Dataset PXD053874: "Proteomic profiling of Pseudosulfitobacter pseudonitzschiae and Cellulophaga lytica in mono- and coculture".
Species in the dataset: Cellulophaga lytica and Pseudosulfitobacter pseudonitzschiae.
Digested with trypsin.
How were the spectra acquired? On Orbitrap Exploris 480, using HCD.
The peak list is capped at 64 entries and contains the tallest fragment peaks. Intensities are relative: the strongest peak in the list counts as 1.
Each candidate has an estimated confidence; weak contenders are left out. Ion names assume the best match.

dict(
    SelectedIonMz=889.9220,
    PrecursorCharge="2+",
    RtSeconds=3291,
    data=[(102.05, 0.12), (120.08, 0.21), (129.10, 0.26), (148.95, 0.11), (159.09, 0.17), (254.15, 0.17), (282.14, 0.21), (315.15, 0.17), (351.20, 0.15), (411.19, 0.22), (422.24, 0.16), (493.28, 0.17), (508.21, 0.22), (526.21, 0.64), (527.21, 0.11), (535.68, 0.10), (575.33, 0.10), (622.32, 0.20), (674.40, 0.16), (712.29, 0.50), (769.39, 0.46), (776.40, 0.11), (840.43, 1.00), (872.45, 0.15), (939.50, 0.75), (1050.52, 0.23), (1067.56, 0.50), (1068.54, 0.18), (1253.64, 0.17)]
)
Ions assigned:
351.20 y3
422.24 y4
493.28 y5
622.32 y6
769.39 y7
840.43 y8
939.50 y9
1067.56 y10
1253.64 y11
282.14 b3
411.19 b4
526.21 b5
712.29 b6
129.10 y1-H2O
1050.52 y10-NH3
508.21 b5-H2O
254.15 a3
315.15 internal-WQ
102.05 immonium E
120.08 immonium F
159.09 immonium W
Peptide call: [Gln->pyro-Glu]-QGIEDWQVAFEAAGFK
Confidence: 0.99
Error: -1.0 ppm; Bond coverage: 11 of 15; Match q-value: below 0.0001; Neutral mass: 1777.829 Da; Order not shown by the fragments: Q1-I3, G14-K16